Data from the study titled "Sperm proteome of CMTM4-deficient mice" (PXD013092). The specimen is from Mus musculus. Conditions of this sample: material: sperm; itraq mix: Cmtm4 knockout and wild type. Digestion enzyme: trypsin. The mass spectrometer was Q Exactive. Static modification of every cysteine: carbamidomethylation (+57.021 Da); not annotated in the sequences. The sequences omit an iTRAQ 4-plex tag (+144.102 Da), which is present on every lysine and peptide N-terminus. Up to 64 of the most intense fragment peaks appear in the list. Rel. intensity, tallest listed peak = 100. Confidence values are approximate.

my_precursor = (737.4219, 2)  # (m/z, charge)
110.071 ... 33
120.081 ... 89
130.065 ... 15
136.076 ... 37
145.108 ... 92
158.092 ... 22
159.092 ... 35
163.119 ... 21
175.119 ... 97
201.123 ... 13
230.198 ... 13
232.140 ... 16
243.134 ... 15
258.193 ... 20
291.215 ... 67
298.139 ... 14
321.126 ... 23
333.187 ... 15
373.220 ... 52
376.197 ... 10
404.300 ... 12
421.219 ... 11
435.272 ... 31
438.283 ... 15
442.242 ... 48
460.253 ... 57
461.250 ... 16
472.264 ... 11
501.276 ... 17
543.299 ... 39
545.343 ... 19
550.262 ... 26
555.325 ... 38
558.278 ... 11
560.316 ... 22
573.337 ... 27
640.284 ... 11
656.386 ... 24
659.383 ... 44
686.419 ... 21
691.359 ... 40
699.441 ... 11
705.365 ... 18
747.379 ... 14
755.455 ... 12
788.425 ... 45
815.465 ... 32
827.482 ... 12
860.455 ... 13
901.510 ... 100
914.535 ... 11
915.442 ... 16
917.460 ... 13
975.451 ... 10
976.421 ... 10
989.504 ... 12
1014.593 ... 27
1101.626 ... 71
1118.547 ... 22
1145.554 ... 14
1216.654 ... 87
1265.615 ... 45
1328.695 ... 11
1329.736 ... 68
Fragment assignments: {"cleaved tag": 145.108, "y1-NH3": 158.092, "y1": 175.119, "internal SI": 201.123, "a1": 230.198, "y2": 232.140, "internal LE": 243.134, "b1": 258.193, "y3": 333.187, "b2": 373.220, "b3-H2O": 442.242, "b3": 460.253, "y4": 461.250, "a4": 545.343, "b4-H2O": 555.325, "y5": 560.316, "b4": 573.337, "y6": 659.383, "b5": 686.419, "y7": 788.425, "b6": 815.465, "y8": 901.510, "b7": 914.535, "y9": 1014.593, "y10": 1101.626, "y11": 1216.654}
Ranked matches:
#1 IDSILEVVQTGR (confidence 0.99)
Mods: only the fixed ones | Formula: C61[13C]3H112N17[15N]O21 | Explained intensity: 53% | Precursor neutral mass: 1472.829 Da